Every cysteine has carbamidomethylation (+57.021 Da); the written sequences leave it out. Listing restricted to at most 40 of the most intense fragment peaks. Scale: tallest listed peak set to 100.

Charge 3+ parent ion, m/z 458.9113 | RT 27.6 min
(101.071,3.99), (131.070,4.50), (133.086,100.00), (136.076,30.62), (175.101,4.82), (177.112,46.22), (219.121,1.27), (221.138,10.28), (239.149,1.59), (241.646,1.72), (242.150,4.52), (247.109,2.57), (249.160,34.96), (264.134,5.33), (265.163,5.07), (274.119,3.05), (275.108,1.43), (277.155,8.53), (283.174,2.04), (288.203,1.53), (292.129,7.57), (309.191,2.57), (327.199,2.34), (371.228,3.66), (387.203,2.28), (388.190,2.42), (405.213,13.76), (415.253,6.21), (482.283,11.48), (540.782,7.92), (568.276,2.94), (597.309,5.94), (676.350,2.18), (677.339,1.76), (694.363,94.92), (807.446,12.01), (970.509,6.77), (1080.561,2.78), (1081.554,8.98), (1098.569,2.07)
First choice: YLQYIPDGHLR [very strong, 99%]
PTMs: none
Protein: Agglutinin domain-containing protein (E5676_scaffold266G001160, A0A5D3DLV4)
Identified fragments: [(101.07, "Imm-Q"), (136.08, "Imm-Y"), (241.65, "y4++"), (242.15, "int(LQ)"), (249.16, "a2"), (264.13, "int(QY-CO)"), (277.16, "b2"), (288.20, "y2"), (292.13, "int(QY)"), (387.20, "b3-H2O"), (388.19, "b3-NH3"), (405.21, "b3"), (482.28, "y4"), (540.78, "y9-H2O++"), (568.28, "b4"), (597.31, "y5"), (676.35, "y6-H2O"), (677.34, "y6-NH3"), (694.36, "y6"), (807.45, "y7"), (970.51, "y8"), (1080.56, "y9-H2O"), (1098.57, "y9")]

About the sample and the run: Sample: Cucumis melo var. momordica. Conditions of this sample: material: phloem sap extracellular vesicles. The peptides come from proteins digested with trypsin. Instrument for these spectra: TripleTOF 5600.